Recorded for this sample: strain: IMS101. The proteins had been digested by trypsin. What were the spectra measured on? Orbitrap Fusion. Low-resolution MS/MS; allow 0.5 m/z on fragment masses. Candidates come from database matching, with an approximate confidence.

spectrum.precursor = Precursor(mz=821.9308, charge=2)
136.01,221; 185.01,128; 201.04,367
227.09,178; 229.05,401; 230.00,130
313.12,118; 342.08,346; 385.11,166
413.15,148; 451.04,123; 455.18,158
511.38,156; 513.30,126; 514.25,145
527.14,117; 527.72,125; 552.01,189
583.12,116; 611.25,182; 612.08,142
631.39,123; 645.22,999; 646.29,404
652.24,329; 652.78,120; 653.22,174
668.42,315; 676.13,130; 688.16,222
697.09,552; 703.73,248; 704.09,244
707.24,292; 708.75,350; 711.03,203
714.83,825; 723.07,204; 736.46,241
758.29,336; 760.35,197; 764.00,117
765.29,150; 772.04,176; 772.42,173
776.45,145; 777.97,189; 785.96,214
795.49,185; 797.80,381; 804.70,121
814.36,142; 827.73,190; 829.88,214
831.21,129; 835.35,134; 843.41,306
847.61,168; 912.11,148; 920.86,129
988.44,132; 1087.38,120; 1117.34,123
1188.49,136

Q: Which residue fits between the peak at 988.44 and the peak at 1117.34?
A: The two peaks differ by 128.90; this matches glutamate (E), residue mass 129.04.

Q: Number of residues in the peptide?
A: Residue count: 15.

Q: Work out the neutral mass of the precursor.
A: Taking the proton mass 1.00728 off the m/z and then multiplying by 2 gives 1641.847 Da.

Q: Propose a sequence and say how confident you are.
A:
- DIILAEIDDPQATTK (very strong)

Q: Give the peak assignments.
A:
y6	645.22
y6 isotope	646.29
b2	229.05
a2	201.04
b3	342.08
y7	760.35
b4	455.18
y11	1188.49
y9	988.44
y10	1117.34

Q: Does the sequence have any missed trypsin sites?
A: Count: 0.

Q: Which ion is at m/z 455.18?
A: That peak, m/z 455.18, is b4: the first 4 residues (DIIL), charge 1+.

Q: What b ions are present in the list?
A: b2, b3 and b4.